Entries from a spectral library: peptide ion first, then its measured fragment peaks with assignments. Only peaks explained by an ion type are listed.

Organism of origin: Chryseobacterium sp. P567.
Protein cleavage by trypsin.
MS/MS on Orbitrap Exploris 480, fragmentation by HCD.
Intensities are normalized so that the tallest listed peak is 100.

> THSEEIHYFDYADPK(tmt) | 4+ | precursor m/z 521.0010
110.071 | 44% = immonium H
120.081 | 9% = immonium F
136.076 | 75% = immonium Y
187.071 | 5% = internal AD
211.119 | 6% = a2
230.170 | 19% = whole tag
237.168 | 75% = y2++
239.114 | 44% = b2
301.130 | 5% = internal HY
326.146 | 5% = b3
376.276 | 75% = y1
408.686 | 6% = b7-H2O++
417.691 | 23% = b7++
426.166 | 7% = internal YFD
473.328 | 100% = y2
499.223 | 9% = b8++
563.224 | 9% = internal HYFD
584.231 | 8% = b5
588.357 | 5% = y3
621.264 | 10% = b10-H2O++
630.269 | 38% = b10++
697.315 | 14% = b6
834.372 | 8% = b7
Estimated confidence: 99%